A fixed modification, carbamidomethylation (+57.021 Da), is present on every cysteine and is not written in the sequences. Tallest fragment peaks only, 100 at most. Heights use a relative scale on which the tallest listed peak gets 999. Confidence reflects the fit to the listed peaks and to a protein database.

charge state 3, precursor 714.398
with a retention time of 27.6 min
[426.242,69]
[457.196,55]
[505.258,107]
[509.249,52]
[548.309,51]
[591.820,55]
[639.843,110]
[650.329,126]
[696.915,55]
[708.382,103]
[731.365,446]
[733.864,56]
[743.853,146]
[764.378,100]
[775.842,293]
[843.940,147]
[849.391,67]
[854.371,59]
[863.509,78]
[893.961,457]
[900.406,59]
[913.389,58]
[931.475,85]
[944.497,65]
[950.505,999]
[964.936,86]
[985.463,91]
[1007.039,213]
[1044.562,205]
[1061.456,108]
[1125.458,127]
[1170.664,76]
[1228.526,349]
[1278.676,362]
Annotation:
* 457.196 = int(PETE)
* 505.258 = y5+
* 639.843 = y12++
* 696.915 = b13-H2O++
* 708.382 = precursor-H2O+++
* 731.365 = y7+
* 863.509 = b8+
* 893.961 = y17++
* 931.475 = y9+
* 950.505 = y18++
* 1007.039 = y19++
* 1044.562 = y10+
* 1278.676 = y12+
Match: KILTAAQHPHLSIPETEAGK
Confidence in the match: 0.90
Theoretical neutral mass: 2140.1641 Da
Intensity explained: 59%
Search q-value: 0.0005
Observed mass: 2140.172 Da
Residues the ladder does not order: T4-H8, P9-H10, S12-I13, P14-E15, T16-K20

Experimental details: Organism: Arabidopsis thaliana. Recorded for this sample: strain: Col-0; time: 2.5 weeks growth; medium: soil, 16 hour photoperiod. Digestion protease: trypsin. Instrument: Q Exactive.